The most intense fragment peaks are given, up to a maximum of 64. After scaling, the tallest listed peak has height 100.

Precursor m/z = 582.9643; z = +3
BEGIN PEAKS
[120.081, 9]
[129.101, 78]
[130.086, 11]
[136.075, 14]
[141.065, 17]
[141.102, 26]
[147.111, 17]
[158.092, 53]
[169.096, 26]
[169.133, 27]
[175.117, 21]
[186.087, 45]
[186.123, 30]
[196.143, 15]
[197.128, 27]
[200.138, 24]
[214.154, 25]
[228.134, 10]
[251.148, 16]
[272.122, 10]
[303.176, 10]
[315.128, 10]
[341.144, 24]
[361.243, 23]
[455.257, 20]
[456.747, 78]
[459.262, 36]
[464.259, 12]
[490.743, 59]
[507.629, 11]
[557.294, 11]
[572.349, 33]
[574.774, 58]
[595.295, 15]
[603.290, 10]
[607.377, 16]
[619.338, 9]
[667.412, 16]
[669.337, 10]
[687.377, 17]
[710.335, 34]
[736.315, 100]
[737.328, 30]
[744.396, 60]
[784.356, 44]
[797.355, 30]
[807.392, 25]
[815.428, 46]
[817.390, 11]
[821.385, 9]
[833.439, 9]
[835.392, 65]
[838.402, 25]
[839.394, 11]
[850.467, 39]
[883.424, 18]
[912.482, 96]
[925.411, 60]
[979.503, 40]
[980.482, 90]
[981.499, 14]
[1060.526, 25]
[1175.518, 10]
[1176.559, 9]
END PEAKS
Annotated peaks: 175.12 (y1); 303.18 (y3); 459.26 (y5); 572.35 (y6); 687.38 (y7); 744.40 (y8); 815.43 (y9); 912.48 (y10); 456.75 (y10(2+)); 251.15 (b2); 736.32 (b7); 835.39 (b8); 1175.52 (b12); 158.09 (y1-NH3); 603.29 (b6-H2O); 817.39 (b8-H2O); 807.39 (a8); 228.13 (internal VGA); 341.14 (internal PAGD)
Matches:
- HLGPDTDVPAGDIGVGAR (confidence 0.99)
Modified residues: none
Chemical formula: C74H119N23O26
Monoisotopic mass: 1745.8697 Da
Mass error: +0.8 ppm
Share of listed intensity explained: 38%
Backbone bonds with an ion: 10 of 17
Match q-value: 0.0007
Order taken from the database: H1-L2, G3-D7, G14-V15, G16-A17

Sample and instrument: Proteins were proteolysed with trypsin. Instrument used: Orbitrap Exploris 480. Fragmentation used: HCD.